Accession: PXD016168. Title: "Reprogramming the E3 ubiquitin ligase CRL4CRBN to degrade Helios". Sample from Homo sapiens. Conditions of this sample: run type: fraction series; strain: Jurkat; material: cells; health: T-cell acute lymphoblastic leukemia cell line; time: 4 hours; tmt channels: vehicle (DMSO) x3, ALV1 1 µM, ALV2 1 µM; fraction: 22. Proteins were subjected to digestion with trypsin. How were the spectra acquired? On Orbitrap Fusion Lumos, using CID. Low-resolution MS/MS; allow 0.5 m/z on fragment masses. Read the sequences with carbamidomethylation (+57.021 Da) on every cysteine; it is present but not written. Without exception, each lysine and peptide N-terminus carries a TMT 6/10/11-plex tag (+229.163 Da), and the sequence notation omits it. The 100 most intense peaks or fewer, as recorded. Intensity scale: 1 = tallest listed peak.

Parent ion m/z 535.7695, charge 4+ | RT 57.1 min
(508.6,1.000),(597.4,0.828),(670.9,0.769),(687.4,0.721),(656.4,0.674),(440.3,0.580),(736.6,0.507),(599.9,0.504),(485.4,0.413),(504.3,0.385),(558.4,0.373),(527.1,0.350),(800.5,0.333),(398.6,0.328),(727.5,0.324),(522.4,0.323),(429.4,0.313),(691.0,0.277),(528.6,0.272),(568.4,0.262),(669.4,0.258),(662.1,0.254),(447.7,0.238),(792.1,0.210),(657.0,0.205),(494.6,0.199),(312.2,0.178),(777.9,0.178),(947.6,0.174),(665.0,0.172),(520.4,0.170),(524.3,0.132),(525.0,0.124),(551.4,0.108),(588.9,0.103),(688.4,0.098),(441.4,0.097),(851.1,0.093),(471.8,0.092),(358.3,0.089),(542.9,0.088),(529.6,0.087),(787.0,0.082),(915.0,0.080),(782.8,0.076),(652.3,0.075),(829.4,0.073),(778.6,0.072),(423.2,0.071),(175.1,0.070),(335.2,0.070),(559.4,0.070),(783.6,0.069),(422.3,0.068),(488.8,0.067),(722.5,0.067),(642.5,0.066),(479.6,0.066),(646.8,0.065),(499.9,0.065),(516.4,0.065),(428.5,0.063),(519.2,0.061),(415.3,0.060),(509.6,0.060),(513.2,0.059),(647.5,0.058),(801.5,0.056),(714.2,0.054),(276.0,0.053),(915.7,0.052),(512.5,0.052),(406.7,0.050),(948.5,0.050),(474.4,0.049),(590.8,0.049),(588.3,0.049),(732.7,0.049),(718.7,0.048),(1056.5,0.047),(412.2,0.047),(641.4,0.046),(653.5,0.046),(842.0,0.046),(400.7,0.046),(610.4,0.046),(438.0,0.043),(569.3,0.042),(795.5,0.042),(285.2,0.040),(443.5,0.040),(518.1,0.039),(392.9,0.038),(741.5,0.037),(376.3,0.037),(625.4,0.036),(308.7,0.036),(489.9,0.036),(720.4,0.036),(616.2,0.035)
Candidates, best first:
- QAEELFHNLCTQQHR (99%)
Explained intensity: 61%
Cleavages seen: 14 of 14
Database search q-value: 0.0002
Taxon: Homo sapiens
Neutral mass: 2139.049 Da
Order not shown by the fragments: none
Annotation:
- y1+, 175.1
- y2+, 312.2
- y3+, 440.3
- y4+, 568.4
- y5+, 669.4
- y6+, 829.4
- y7++, 471.8
- y8+, 1056.5
- y9++, 597.4
- y9+++, 398.6
- y10++, 670.9
- y10+++, 447.7
- y11++, 727.5
- y11+++, 485.4
- y12++, 792.1
- b1+, 358.3
- b2+, 429.4
- b3+, 558.4
- b4+, 687.4
- b5+, 800.5
- b6+, 947.6
- b7++, 542.9
- b8++, 599.9
- b10++, 736.6
- b11++, 787.0
- b12++, 851.1
- b13++, 915.0
- y4-NH3+, 551.4
- y5-NH3+, 652.3
- b2-NH3+, 412.2
- b11-H2O++, 777.9
- y12+++ or y8++, 528.6
- b9++ or b14+++, 656.4
- y3+ M+1, 441.4
- b3+ M+1, 559.4
- y4+ M+1, 569.3
- b4+ M+1, 688.4
- b5+ M+1, 801.5
- b6+ M+1, 948.5